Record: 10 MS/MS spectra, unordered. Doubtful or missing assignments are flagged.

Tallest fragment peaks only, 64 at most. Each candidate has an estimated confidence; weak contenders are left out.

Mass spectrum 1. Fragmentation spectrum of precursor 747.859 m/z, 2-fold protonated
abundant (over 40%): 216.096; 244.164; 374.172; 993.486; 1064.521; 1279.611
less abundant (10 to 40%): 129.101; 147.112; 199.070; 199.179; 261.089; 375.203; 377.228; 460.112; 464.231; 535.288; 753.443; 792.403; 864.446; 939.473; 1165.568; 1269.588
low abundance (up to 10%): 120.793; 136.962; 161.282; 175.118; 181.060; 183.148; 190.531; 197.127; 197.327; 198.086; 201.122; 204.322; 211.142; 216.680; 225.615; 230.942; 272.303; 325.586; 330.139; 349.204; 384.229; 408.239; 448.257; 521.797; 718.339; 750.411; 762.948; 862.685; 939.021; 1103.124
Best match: SQNTAEDTLSGMLK
Assignment confidence: confident
Matched intensity: 39% | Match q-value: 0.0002 | Protein: Exocyst complex component SEC15B (SEC15B, F4JHH5) | Taxon: Arabidopsis thaliana
Marked peaks: 147.11 (y1), 448.26 (y4), 535.29 (y5), 864.45 (y8), 993.49 (y9), 1064.52 (y10), 1165.57 (y11), 1279.61 (y12), 216.10 (b2), 330.14 (b3), 129.10 (y1-H2O), 198.09 (b2-H2O), 199.07 (b2-NH3)

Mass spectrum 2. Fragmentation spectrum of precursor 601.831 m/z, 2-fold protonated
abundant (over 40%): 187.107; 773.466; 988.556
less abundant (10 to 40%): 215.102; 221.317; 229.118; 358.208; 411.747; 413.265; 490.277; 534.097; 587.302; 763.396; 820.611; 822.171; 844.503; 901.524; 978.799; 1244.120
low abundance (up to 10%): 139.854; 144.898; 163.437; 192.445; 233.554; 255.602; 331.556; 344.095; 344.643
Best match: DVSGAGILFAPR
Assignment confidence: probable
Matched intensity: 56% | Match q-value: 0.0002
Marked peaks: 490.28 (y4), 773.47 (y7), 844.50 (y8), 901.52 (y9), 988.56 (y10), 215.10 (b2), 187.11 (a2)

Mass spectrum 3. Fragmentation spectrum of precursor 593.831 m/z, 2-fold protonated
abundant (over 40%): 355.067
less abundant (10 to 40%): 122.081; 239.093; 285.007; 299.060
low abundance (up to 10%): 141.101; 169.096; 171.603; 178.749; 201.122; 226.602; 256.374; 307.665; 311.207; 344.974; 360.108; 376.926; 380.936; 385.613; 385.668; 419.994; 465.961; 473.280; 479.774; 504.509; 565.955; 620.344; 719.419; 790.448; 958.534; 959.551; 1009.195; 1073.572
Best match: EVPAAVFGGLAR
Assignment confidence: probable
Matched intensity: 14% | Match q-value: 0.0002
Marked peaks: 473.28 (y5), 620.34 (y6), 719.42 (y7), 790.45 (y8), 958.53 (y10), 479.77 (y10^2+), 201.12 (a2)

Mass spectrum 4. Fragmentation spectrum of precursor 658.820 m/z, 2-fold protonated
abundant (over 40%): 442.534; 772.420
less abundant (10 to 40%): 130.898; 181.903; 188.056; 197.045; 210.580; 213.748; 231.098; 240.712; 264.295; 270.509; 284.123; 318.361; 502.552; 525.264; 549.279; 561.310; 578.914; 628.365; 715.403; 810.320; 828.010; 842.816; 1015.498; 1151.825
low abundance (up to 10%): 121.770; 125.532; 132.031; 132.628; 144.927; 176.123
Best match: ATEDGAGSPVDVAK
Assignment confidence: probable
Matched intensity: 35% | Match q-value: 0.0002
Marked peaks: 628.37 (y6), 715.40 (y7), 772.42 (y8), 1015.50 (y11), 284.12 (b3-H2O)

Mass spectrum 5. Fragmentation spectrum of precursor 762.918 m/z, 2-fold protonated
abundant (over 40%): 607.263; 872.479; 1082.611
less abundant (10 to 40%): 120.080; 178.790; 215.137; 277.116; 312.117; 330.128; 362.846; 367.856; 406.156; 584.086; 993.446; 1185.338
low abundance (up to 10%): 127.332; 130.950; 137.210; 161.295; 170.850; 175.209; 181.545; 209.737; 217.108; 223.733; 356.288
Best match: EEAIPIPNQTAITK
Assignment confidence: possible
Marked peaks: 872.48 (y8), 1082.61 (y10), 330.13 (b3), 312.12 (b3-H2O), 215.14 (internal IT)

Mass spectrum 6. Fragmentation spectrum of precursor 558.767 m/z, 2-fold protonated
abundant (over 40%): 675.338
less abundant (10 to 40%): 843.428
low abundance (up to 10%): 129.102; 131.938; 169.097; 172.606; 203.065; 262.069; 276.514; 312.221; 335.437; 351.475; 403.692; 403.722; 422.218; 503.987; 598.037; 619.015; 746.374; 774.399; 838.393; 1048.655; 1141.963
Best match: SDAPAPTSQSR
Assignment confidence: probable
Matched intensity: 74% | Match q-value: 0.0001
Marked peaks: 675.34 (y6), 746.37 (y7), 843.43 (y8), 422.22 (y8^2+), 203.07 (b2), 169.10 (internal AP)

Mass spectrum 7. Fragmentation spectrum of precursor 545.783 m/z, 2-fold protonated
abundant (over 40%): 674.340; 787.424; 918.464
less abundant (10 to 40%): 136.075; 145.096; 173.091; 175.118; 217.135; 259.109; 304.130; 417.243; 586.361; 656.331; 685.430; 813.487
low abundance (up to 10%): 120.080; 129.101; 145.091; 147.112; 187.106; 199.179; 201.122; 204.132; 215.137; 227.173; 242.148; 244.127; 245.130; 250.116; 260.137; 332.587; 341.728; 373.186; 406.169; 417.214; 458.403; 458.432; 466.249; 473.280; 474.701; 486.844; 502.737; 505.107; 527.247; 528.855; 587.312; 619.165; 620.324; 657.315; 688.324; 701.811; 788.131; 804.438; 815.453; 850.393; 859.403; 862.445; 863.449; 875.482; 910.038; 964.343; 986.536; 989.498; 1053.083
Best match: TAMIQELER
Assignment confidence: confident
Matched intensity: 68% | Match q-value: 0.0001
Marked peaks: 175.12 (y1), 417.24 (y3), 674.34 (y5), 787.42 (y6), 918.46 (y7), 989.50 (y8), 173.09 (b2), 304.13 (b3), 417.21 (b4), 656.33 (y5-H2O), 657.32 (y5-NH3), 145.10 (a2), 217.14 (internal MI-CO), 242.15 (internal IQ), 245.13 (internal MI), 373.19 (internal MIQ)

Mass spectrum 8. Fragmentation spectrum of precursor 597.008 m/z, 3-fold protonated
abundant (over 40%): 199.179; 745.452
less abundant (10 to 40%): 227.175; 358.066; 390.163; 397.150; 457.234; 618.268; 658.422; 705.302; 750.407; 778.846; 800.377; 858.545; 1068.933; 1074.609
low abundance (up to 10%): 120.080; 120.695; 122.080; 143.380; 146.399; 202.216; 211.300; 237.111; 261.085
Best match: LIPYEVESLSGTLVLR
Assignment confidence: probable
Matched intensity: 59% | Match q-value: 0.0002
Marked peaks: 658.42 (y6), 745.45 (y7), 858.55 (y8), 1074.61 (y10), 227.18 (b2), 199.18 (a2), 390.16 (internal PYE), 705.30 (internal PYEVES)

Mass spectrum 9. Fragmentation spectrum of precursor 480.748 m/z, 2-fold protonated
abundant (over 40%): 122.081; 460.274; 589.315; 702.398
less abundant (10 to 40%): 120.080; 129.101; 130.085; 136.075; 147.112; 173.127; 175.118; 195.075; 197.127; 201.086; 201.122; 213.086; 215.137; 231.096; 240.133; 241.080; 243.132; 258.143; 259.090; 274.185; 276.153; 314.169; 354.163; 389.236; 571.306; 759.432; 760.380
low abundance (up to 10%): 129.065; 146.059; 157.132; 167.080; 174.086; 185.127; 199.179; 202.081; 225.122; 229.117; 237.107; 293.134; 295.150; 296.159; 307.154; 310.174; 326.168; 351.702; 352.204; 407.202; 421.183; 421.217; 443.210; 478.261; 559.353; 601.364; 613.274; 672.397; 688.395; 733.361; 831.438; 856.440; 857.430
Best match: EELEALEK
Assignment confidence: confident
Matched intensity: 64% | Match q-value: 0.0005
Marked peaks: 147.11 (y1), 276.15 (y2), 389.24 (y3), 460.27 (y4), 589.32 (y5), 702.40 (y6), 351.70 (y6^2+), 831.44 (y7), 259.09 (b2), 129.10 (y1-H2O), 130.09 (y1-NH3), 258.14 (y2-H2O), 571.31 (y5-H2O), 241.08 (b2-H2O), 354.16 (b3-H2O), 231.10 (a2), 157.13 (internal AL-CO), 185.13 (internal AL), 201.09 (internal EA), 215.14 (internal EL-CO), 225.12 (internal EL-H2O), 243.13 (internal EL), 296.16 (internal LEA-H2O), 314.17 (internal LEA), 443.21 (internal ELEA)

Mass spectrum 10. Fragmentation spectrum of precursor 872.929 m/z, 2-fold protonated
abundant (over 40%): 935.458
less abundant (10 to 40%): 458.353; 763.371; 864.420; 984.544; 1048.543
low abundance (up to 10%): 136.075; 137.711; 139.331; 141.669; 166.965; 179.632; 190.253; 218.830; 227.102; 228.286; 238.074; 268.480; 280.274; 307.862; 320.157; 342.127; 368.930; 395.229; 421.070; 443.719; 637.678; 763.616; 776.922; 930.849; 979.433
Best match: NAGPEDLIATEAM[+15.9949]LQR
Assignment confidence: probable
Matched intensity: 52% | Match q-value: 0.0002
Marked peaks: 763.37 (y6), 864.42 (y7), 935.46 (y8), 1048.54 (y9), 984.54 (y9-CH4SO), 227.10 (internal PE), 342.13 (internal PED)

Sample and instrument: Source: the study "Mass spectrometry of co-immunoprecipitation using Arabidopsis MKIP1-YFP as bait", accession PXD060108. Source organism: Arabidopsis thaliana. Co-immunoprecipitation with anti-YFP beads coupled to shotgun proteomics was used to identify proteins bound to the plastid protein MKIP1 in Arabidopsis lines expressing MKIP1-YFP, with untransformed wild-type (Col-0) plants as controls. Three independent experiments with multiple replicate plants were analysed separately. Protein digestion was performed with trypsin. The spectra were recorded on Q Exactive. Fragments with a clear isotope pattern were recalculated as singly charged ions.